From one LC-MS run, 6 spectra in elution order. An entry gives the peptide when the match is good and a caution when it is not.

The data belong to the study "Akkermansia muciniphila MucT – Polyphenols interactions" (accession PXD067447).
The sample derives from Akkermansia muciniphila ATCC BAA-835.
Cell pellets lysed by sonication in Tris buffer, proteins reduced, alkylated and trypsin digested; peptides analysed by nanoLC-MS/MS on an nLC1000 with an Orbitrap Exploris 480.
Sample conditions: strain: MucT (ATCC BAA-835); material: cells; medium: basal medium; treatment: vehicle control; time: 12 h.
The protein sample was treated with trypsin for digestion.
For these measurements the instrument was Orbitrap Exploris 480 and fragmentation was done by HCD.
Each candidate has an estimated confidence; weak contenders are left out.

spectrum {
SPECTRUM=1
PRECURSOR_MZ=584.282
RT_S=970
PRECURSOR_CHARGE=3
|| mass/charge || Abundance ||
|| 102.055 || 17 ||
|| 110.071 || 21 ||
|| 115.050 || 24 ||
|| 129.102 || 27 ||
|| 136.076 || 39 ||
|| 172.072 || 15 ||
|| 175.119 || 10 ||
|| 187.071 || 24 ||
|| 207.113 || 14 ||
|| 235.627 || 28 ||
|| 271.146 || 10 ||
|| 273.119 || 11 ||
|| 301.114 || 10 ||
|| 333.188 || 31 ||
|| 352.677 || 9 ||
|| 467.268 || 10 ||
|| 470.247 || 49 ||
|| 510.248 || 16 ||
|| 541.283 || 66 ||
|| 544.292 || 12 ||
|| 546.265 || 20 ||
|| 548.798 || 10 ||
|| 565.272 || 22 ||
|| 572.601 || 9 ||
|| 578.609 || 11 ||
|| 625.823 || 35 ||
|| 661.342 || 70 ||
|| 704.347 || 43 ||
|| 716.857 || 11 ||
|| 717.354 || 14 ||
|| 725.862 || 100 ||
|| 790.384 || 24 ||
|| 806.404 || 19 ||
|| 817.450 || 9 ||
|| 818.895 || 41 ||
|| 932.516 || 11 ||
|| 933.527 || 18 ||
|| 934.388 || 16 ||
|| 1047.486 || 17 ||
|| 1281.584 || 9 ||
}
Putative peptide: GGGEEAYRNLYAHGTR (confidence 99%)
Peak assignments:
102.055,immonium E
110.071,immonium H
115.050,b2+
136.076,immonium Y
172.072,b3+
175.119,y1+
187.071,int GE
235.627,y4++
271.146,y5++
273.119,a4+
301.114,b4+
333.188,y3+
352.677,y6++
470.247,y4+
541.283,y5+
544.292,y9++
546.265,y14+++
565.272,y15+++
578.609,precursor-NH3+++
625.823,y10++
661.342,y11++
704.347,y6+
716.857,y12-H2O++
717.354,y12-NH3++
725.862,y12++
790.384,y13++
818.895,y14++
1047.486,b10+
1281.584,b12+

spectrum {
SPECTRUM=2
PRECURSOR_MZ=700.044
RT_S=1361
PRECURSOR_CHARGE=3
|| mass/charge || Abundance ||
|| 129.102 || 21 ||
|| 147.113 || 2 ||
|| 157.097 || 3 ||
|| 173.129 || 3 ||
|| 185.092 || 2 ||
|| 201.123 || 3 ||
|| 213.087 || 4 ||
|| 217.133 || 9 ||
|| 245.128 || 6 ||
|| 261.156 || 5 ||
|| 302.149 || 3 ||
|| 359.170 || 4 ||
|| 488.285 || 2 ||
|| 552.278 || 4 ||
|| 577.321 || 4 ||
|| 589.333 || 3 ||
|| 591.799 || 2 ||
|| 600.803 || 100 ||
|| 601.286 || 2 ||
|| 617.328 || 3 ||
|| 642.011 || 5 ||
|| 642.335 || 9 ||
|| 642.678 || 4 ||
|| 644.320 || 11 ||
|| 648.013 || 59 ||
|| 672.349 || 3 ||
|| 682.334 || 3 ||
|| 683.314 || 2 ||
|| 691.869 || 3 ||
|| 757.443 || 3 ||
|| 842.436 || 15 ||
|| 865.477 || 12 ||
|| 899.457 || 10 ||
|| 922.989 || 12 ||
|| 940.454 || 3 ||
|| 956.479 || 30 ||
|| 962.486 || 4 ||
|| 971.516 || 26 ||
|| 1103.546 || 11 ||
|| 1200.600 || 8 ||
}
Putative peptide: GVPDSELPRTESLKETIAR (confidence 90%)
Peak assignments:
129.102,a2+
157.097,b2+
589.333,y5+
648.013,y17+++
757.443,y13++
865.477,y15++
922.989,y16++
971.516,y17++
Probably co-isolated: LSPFGGPGAEQVNK/2 at m/z 700.86, with y1+ 147.113, b2+ 201.123, y2+ 261.156, y4+ 488.285, y5+ 617.328, y8+ 842.436, y9+ 899.457, y10+ 956.479, y11+ 1103.546, y12+ 1200.600

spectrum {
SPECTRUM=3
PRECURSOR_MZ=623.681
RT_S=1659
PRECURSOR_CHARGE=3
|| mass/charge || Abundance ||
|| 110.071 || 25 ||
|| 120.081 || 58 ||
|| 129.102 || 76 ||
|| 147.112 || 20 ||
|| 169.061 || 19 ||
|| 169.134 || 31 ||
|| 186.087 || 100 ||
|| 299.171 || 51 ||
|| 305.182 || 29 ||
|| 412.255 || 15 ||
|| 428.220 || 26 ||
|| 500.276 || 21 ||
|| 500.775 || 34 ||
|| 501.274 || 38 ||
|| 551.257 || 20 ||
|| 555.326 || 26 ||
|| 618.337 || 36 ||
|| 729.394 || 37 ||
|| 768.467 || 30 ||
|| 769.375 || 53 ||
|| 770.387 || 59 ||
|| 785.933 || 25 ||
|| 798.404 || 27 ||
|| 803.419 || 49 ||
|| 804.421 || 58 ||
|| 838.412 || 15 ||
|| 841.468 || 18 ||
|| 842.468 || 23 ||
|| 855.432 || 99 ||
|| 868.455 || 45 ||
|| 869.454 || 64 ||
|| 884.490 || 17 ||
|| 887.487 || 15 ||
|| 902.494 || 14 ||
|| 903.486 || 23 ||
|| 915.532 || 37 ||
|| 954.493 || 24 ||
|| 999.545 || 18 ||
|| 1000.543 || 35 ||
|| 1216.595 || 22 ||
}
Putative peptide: ANIIKIDFVGNEHISAK (confidence 99%)
Peak assignments:
110.071,immonium H
120.081,immonium F
129.102,y1-H2O+
147.112,y1+
169.061,b2-NH3+
186.087,b2+
299.171,b3+
305.182,y3+
412.255,b4+
428.220,y8++
555.326,y5+
729.394,y13++
768.467,b7+
785.933,y14++
798.404,y7+
838.412,y8-NH3+
842.468,y15++
855.432,y8+
915.532,b8+
954.493,y9+
1216.595,y11+

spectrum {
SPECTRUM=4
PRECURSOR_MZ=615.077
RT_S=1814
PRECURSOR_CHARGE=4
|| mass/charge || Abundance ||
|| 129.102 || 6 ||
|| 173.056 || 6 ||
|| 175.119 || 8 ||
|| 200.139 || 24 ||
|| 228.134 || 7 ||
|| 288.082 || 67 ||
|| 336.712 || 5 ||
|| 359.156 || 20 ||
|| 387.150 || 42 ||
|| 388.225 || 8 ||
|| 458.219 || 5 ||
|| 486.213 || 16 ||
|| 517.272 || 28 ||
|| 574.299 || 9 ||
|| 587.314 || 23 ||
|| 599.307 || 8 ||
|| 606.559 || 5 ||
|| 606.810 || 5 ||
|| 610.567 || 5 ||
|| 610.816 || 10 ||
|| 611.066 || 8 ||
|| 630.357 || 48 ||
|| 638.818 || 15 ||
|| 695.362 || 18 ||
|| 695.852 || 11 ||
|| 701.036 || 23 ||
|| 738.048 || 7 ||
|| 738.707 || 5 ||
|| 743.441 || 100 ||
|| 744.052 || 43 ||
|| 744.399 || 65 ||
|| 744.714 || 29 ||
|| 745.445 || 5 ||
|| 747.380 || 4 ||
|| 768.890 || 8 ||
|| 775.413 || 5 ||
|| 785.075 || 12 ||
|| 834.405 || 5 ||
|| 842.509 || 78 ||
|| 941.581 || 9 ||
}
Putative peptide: NLEGLRHTFIEGSICDRELVR (confidence 90%)
Peak assignments:
175.119,y1+
200.139,a2+
228.134,b2+
336.712,y5++
574.299,y10++
610.567,precursor-H2O++++
610.816,precursor-NH3++++
611.066,precursor-NH3++++ M+1
638.818,y11++
695.362,y12++
701.036,y18+++
744.052,y19+++
768.890,y13++
775.413,b14-H2O++

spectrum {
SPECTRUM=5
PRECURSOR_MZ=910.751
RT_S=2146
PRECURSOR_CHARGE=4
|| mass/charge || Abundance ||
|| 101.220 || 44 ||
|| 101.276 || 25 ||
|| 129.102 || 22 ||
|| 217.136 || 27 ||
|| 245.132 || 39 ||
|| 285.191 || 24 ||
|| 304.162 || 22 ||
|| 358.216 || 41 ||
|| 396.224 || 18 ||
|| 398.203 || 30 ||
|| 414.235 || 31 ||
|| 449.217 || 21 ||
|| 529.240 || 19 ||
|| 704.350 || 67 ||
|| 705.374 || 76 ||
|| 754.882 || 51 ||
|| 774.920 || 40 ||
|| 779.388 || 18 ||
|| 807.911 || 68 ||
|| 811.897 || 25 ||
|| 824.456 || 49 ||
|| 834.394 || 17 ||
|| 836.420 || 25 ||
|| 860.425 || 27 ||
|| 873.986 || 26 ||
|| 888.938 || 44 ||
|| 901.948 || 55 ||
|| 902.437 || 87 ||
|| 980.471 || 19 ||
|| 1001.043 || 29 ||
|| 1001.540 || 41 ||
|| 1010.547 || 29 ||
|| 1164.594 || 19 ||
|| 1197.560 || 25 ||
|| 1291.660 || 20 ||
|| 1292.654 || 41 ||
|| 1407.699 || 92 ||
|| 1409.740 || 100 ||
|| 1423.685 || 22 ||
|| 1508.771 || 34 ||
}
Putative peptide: MLLIGKPAPHFSANAVVNGTIVPDFSLDQFKGKK (confidence 60%)
Peak assignments:
129.102,y1-H2O+
217.136,a2+
245.132,b2+
358.216,b3+
705.374,y12++
774.920,b15++
824.456,b16++
873.986,b17++
1001.043,b20-H2O++
1001.540,b20-NH3++
1409.740,y12+
1508.771,b29-NH3++
Probably co-isolated: TPAQMGAALAEAMKNKGM/2 at m/z 910.45, with b4+ 398.203, y4+ 449.217, b5+ 529.240, y7+ 779.388

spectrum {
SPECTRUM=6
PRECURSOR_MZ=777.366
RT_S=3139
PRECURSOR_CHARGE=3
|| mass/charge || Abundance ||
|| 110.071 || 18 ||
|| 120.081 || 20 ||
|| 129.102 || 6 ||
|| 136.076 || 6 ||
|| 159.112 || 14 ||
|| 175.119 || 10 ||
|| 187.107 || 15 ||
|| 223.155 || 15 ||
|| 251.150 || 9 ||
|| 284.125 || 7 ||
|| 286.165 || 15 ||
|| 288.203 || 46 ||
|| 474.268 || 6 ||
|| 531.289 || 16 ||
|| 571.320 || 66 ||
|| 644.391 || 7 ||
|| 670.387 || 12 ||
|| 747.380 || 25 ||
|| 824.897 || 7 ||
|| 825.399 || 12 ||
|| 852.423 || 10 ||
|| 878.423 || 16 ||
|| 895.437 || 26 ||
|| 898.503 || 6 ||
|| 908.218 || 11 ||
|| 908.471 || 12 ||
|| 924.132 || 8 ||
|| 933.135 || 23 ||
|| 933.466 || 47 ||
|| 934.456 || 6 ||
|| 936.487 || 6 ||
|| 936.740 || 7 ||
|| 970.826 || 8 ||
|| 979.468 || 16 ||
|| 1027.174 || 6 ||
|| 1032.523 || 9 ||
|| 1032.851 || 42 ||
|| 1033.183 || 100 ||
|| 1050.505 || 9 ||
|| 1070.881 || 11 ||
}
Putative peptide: SVVDAGDPTFSGFATMCLGDIAR (confidence 90%)
Peak assignments:
120.081,immonium F
159.112,a2+
175.119,y1+
187.107,b2+
474.268,y4+
531.289,y5+
747.380,y7+
878.423,y8+
979.468,y9+
1050.505,y10+